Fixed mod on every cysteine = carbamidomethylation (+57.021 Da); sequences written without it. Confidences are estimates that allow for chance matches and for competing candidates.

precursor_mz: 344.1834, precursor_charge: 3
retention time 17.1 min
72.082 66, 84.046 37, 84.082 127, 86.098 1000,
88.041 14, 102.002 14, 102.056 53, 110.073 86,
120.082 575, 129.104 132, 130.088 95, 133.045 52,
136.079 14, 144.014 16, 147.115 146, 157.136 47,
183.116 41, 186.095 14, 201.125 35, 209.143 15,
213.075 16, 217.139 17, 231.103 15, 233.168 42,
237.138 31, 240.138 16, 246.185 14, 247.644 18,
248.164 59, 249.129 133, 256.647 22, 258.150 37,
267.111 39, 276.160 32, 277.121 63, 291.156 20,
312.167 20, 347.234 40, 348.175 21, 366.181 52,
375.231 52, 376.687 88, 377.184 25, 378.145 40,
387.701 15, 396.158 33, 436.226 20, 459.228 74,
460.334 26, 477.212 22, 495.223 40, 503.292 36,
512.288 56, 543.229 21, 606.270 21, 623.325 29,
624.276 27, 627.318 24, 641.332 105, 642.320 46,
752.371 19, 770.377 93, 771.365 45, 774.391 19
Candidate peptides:
1. LFAPDPENK, probability 40%
Measured neutral mass: 1029.528 Da
Annotation:
84.05: imm. E-H2O
84.08: imm. K-NH3
86.10: imm. L/I
102.06: imm. E
120.08: imm. F
129.10: y(1)-H2O
130.09: y(1)-NH3
147.12: y(1)
233.17: a(2)
376.69: y(7)-H2O 2+
459.23: y(8) 2+
623.33: b(6)-H2O
641.33: b(6)
752.37: b(7)-H2O
770.38: b(7)

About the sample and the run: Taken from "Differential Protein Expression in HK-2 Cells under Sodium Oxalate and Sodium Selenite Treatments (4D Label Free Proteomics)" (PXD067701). The sample derives from Homo sapiens. Sample details: strain: HK-2; material: cells; treatment: sodium oxalate. The peptides result from digestion with trypsin. Setup: Q Exactive, HCD.